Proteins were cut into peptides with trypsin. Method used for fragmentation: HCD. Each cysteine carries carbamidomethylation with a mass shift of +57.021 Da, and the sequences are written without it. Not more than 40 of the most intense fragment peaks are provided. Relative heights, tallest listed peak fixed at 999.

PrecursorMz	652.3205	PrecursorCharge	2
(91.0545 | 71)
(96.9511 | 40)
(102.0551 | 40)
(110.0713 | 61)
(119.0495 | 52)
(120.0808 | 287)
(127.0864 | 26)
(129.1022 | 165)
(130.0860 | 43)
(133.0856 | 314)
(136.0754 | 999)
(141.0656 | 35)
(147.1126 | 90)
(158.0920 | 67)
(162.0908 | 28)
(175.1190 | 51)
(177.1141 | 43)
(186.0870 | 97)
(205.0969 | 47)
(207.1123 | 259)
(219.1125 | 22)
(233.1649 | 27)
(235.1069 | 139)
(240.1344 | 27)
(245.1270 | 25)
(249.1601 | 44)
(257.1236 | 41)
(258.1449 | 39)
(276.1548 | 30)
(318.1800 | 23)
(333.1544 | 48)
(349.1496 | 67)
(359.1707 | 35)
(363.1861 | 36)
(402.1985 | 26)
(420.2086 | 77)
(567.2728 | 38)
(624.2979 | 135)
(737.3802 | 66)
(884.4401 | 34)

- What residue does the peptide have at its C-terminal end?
  Lysine, symbol K.

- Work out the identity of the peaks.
  136.0754 Imm-Y, 120.0808 Imm-F, 207.1123 a2, 129.1022 y1-H2O, 235.1069 b2, 624.2979 y6, 186.0870 AN internal, 147.1126 y1, 420.2086 y4, 349.1496 b3, 158.0920 AN-CO internal, 737.3802 y7, 333.1544 NAF internal, 205.0969 GF internal, 130.0860 y1-NH3, 257.1236 ANA internal, 102.0551 Imm-E, 258.1449 y2-H2O, 567.2728 y5, 363.1861 y3, 276.1548 y2, 402.1985 y4-H2O, 318.1800 FLG internal, 219.1125 AF internal

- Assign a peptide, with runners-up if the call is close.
  1. YANAFLGFGSEK: confident

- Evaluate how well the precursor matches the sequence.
  Theoretical m/z 652.3195; mass error +1.5 ppm.

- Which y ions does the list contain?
  y1, y2, y3, y4, y5, y6 and y7.

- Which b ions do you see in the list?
  b2 and b3.

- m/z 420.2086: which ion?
  For m/z 420.2086, the assignment is y4: the last 4 residues (GSEK), charge 1+.